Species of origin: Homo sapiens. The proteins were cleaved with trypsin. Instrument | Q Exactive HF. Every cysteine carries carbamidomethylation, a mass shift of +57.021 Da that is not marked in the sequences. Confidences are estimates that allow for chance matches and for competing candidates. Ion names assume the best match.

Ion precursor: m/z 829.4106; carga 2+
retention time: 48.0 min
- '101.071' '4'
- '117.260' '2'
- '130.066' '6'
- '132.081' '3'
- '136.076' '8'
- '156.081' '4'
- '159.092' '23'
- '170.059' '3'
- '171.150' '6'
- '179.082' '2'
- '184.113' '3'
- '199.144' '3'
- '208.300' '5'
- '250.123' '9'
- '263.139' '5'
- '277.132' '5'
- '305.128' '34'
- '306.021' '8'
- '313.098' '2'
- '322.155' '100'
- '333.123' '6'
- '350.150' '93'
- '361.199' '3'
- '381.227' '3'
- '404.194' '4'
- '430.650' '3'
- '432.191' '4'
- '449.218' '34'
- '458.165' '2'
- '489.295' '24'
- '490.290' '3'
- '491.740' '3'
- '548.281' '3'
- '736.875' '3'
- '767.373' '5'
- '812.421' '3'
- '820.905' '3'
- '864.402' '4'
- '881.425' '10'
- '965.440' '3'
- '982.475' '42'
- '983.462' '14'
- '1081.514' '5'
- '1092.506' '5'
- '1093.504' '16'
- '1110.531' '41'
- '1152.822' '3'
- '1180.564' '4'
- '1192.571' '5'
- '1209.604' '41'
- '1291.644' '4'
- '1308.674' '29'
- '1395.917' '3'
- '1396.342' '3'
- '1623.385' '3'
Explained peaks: 489.295: y3; 767.373: y5; 881.425: y6; 982.475: y7; 491.740: y7^2; 1110.531: y8; 1209.604: y9; 1308.674: y10; 350.150: b2; 449.218: b3; 548.281: b4; 864.402: y6-NH3; 965.440: y7-NH3; 1092.506: y8-H2O; 1093.504: y8-NH3; 1192.571: y9-NH3; 1291.644: y10-NH3; 322.155: a2; 820.905: precursor-NH3^2; 171.150: internal-VV-CO; 199.144: internal-VV; 263.139: internal-YV; 101.071: imm(Q); 136.076: imm(Y); 159.092: imm(W)
Top hit: WYVVQTNYDRWK
Probability: 0.99
Also possible: none close
Monoisotopic mass: 1656.8049 Da
Precursor mass error: +1.1 ppm
Share of listed intensity explained: 76%
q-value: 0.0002
From protein: Acid ceramidase (ASAH1, Q13510)
Residues: 314-325
Species: Homo sapiens